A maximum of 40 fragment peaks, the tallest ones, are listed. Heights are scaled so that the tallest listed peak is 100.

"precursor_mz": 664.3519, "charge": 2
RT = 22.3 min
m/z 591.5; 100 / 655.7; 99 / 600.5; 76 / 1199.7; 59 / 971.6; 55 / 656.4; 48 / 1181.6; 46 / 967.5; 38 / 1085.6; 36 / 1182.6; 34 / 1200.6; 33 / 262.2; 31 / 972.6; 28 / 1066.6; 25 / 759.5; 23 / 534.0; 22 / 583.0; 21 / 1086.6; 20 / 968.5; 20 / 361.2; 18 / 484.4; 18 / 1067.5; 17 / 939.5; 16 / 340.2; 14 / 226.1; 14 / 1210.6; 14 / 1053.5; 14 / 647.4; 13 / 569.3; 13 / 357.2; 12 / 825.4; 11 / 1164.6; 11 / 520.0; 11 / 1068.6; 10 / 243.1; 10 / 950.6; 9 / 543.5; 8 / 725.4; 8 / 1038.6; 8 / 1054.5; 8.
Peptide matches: {"KNNPDRLEVDK": "99%"}
PTMs: none | Molecular formula: C55H94N18O20 | Theoretical neutral mass: 1326.6892 Da | Precursor error: +0.1 ppm | Share of listed intensity explained: 84% | Measured neutral mass: 1326.689 Da | Stretches of unproven order: P4-D5, L7-E8
Ion assignments: y2 at 262.2; y3 at 361.2; y6 at 759.5; y8 at 971.6; y9 at 1085.6; y9++ at 543.5; y10 at 1199.7; y10++ at 600.5; b2 at 243.1; b3 at 357.2; b5 at 569.3; b6 at 725.4; b8 at 967.5; b8++ at 484.4; b9 at 1066.6; b9++ at 534.0; b10 at 1181.6; b2-NH3 at 226.1; b3-NH3 at 340.2; b8-NH3 at 950.6; b10-NH3 at 1164.6; a8 at 939.5; a9 at 1038.6; b10++ or y10-H2O++ at 591.5; precursor-H2O++ at 655.7; b8 13C at 968.5; y8 13C at 972.6; y9 13C at 1086.6; b10 13C at 1182.6; y10 13C at 1200.6

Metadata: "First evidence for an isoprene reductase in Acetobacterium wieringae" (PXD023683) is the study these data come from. Recorded for this sample: organism: enrichment culture (Acetobacterium wieringae and Comamonas sp.); material: cells; medium: H2/bicarbonate minimal medium; treatment: no isoprene; time: 10 days. Digested with trypsin. Fragment spectra were generated by HCD and measured on Orbitrap Fusion Lumos. Fragments were measured at unit resolution, so match them within 0.5 m/z.